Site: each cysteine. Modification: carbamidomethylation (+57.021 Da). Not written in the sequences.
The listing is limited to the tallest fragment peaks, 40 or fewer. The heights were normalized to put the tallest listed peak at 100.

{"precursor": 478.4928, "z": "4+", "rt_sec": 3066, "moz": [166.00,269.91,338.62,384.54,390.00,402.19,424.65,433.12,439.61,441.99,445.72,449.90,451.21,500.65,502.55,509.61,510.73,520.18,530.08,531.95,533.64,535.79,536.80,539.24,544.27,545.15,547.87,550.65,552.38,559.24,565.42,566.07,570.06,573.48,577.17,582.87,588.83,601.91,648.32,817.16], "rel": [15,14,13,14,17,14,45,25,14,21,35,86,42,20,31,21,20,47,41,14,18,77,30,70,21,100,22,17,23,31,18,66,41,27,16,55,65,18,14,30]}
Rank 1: DTHNFEKKSAHLSHLF - secure
PTMs: none
Chemical formula: C86H127N25O25
Calculated mass: 1909.9435 Da
Share of listed intensity explained: 31%
Cleavages seen: 8 of 15
Organism: Schizosaccharomyces pombe
Observed mass: 1909.942 Da
Order taken from the database: D1-T2, H3-F5, A10-H11, L12-H14
Ions assigned: y1+ = 166.00; y10+++ = 390.00; y11+++ = 433.12; b8++ = 500.65; y9++ or y13+++ = 520.18; b9++ = 544.27; b14+++ = 545.15; y14+++ = 566.07; b15+++ = 582.87; b11++ = 648.32; b14++ = 817.16

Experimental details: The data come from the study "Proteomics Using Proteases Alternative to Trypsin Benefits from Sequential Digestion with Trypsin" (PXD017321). Source organism: Schizosaccharomyces pombe OY26. Sample details: strain: oy26; material: whole cell lysate; extract: in-gel digest with AspN. Proteolysis was carried out with Asp-N. Data were collected with CID fragmentation on LTQ Orbitrap Elite. Low-resolution MS/MS; allow 0.5 m/z on fragment masses.